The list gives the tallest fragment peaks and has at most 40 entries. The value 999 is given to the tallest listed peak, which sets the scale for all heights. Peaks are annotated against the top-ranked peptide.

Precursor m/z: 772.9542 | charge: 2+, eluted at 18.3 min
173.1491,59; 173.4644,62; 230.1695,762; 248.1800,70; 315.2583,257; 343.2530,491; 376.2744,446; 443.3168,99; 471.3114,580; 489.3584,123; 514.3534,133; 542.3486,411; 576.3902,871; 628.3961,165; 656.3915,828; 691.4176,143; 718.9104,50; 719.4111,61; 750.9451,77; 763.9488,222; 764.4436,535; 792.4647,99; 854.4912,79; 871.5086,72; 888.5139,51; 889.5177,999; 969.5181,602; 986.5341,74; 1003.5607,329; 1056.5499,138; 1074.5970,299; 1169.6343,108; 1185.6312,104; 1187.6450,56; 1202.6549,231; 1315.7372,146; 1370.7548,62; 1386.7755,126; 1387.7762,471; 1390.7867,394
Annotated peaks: y1 +K[TMT6plex] 376.2744, y2 +L 489.3584, y3 +S 576.3902, y4 +D 691.4176, y5 +T 792.4647, y6 +P 889.5177, y7 +N 1003.5607, y8 +A 1074.5970, y9 +Q 1202.6549, b1 +[TMT6plex]-L 343.2530, b2 +Q 471.3114, b3 +A 542.3486, b4 +N 656.3915, b6 +PT 854.4912, b7 +D 969.5181, b8 +S 1056.5499, b9 +L 1169.6343, y6-H2O 871.5086, y7-NH3 986.5341, y9-NH3 1185.6312, a1 315.2583, a2 443.3168, a3 514.3534, a4 628.3961, precursor-H2O^2 763.9488, precursor-NH3^2 764.4436, tag ion 230.1695
Putative peptide: [TMT6plex]-LQANPTDSLK[TMT6plex] [99%]
Calculated monoisotopic mass: 1543.8976 Da
Share of listed intensity explained: 85%
Protein match: Importin N-terminal domain-containing protein (CTHT_0061850, G0SFF4)
Taxon: Chaetomium thermophilum
Observed mass: 1543.894 Da
Order not fixed by the main ion series: none

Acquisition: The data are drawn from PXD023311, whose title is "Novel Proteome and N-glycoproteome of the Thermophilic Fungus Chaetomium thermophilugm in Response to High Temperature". The material is from Thermochaetoides thermophila. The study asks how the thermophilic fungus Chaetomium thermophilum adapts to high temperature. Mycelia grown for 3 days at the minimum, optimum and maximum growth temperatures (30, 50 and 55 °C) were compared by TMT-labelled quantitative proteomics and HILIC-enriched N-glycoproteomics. Recorded for this sample: strain: CGMCC 3.17990; material: mycelium; medium: CCM medium; time: 3 days growth; temperature: 30, 50 and 55 °C mixed in one TMT set; fraction: 7. enzyme=trypsin. Instrument: Q Exactive Plus; fragmentation: HCD.